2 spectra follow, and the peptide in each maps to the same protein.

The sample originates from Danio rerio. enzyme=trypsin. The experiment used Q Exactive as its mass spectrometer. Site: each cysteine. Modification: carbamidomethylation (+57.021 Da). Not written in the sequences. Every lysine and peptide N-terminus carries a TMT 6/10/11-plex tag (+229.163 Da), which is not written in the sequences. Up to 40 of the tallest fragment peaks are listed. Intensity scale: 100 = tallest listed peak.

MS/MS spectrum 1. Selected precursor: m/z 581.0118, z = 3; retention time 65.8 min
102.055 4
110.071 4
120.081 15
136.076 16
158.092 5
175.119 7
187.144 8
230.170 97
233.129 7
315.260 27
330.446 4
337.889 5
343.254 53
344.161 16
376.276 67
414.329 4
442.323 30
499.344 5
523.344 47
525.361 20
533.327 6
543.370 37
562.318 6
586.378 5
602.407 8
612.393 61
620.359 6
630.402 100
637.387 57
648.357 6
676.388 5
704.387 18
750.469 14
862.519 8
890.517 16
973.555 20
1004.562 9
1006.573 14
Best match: IVTSPYTINFK
Match confidence: high
Annotated peaks: 120.081 [imm. F] | 136.076 [imm. Y] | 230.170 [intact tag] | 315.260 [a1] | 343.254 [b1] | 376.276 [y1] | 414.329 [a2] | 442.323 [b2] | 523.344 [y2] | 525.361 [b3-H2O] | 543.370 [b3] | 602.407 [a4] | 612.393 [b4-H2O] | 620.359 [y3-NH3] | 630.402 [b4] | 637.387 [y3] | 750.469 [y4] | 862.519 [a6] | 890.517 [b6] | 973.555 [b7-H2O]

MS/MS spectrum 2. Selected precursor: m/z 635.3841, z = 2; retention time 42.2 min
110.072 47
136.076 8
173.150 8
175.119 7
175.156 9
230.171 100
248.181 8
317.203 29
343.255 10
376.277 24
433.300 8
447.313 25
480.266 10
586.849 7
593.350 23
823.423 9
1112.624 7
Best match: SYLIMGK
Match confidence: high
Annotated peaks: 136.076 [imm. Y] | 230.171 [intact tag] | 317.203 [b1] | 376.277 [y1] | 433.300 [y2] | 480.266 [b2] | 593.350 [b3]

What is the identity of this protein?
Complement C3a.1 precursor (c3a.1, A0A8M1P7C1).